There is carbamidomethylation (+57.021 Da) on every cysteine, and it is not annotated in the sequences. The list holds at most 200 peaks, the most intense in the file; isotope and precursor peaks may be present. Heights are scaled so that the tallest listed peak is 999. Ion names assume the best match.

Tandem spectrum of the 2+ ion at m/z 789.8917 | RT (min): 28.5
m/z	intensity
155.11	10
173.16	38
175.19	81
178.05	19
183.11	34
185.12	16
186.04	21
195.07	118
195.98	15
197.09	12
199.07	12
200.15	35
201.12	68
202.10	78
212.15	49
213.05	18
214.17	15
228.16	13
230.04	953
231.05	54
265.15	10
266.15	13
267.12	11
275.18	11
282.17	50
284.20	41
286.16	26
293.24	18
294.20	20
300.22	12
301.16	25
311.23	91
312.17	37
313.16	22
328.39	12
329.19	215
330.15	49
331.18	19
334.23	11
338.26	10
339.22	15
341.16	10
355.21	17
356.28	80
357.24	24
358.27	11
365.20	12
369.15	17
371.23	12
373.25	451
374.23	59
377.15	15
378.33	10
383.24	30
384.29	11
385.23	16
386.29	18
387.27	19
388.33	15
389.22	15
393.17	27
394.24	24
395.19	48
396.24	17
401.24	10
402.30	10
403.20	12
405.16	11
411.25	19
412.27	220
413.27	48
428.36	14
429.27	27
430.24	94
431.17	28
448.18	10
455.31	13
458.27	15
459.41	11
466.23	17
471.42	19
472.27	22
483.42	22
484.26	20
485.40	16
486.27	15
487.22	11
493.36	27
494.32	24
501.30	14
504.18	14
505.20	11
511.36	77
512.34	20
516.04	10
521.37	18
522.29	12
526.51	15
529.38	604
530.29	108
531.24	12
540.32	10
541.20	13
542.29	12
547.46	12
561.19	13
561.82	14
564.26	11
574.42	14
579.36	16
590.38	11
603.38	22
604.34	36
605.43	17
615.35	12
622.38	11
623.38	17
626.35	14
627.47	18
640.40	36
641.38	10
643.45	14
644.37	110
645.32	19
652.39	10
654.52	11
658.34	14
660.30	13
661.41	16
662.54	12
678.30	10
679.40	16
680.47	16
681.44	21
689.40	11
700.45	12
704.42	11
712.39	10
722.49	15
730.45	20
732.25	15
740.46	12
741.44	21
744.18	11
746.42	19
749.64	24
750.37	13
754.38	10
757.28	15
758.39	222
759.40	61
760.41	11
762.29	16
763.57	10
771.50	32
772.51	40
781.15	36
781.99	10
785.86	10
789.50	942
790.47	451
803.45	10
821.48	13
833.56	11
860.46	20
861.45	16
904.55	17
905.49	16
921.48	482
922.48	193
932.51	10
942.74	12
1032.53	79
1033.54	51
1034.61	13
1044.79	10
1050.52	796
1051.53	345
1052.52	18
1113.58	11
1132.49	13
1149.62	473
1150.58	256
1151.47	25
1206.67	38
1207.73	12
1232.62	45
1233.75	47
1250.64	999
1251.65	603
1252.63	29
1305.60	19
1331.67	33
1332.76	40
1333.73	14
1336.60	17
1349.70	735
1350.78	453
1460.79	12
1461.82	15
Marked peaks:
m/z 175.19: y1
m/z 202.10: a2
m/z 212.15: b2-H2O
m/z 230.04: b2
m/z 301.16: a3
m/z 311.23: b3-H2O
m/z 329.19: b3
m/z 356.28: y3-NH3
m/z 357.24: y3-NH3 M+1
m/z 373.25: y3
m/z 374.23: y3 M+1
m/z 412.27: b4-H2O
m/z 430.24: b4
m/z 431.17: b4 M+1
m/z 472.27: y4
m/z 529.38: y5 or b5
m/z 640.40: b6-H2O
m/z 644.37: y6
m/z 645.32: y6 M+1
m/z 741.44: y7-NH3
m/z 758.39: y7
m/z 759.40: y7 M+1
m/z 921.48: y8
m/z 922.48: y8 M+1
m/z 1050.52: y9
m/z 1051.53: y9 M+1
m/z 1149.62: y10
m/z 1150.58: y10 M+1
m/z 1206.67: b11
m/z 1207.73: b11 M+1
m/z 1232.62: y11-H2O
m/z 1250.64: y11
m/z 1251.65: y11 M+1
m/z 1331.67: y12-H2O
m/z 1332.76: y12-NH3
m/z 1333.73: y12-NH3 M+1
m/z 1349.70: y12
m/z 1350.78: y12 M+1
Putative peptide: TQVTVEYNDGVPTR, probability 99%
Modifications: none
Calculated monoisotopic mass: 1577.7686 Da
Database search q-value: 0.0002
Residues the ladder does not order: T1-Q2, D9-G10, P12-T13

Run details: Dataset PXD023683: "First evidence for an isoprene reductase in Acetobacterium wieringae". Experimental condition: organism: enrichment culture (Acetobacterium wieringae and Comamonas sp.); material: cells; medium: H2/bicarbonate minimal medium; treatment: isoprene; time: 10 days. Proteins were cut into peptides with trypsin. The fragmentation method was HCD, and the measurements were made on Orbitrap Fusion Lumos. Expect fragment mass errors of up to 0.5 m/z.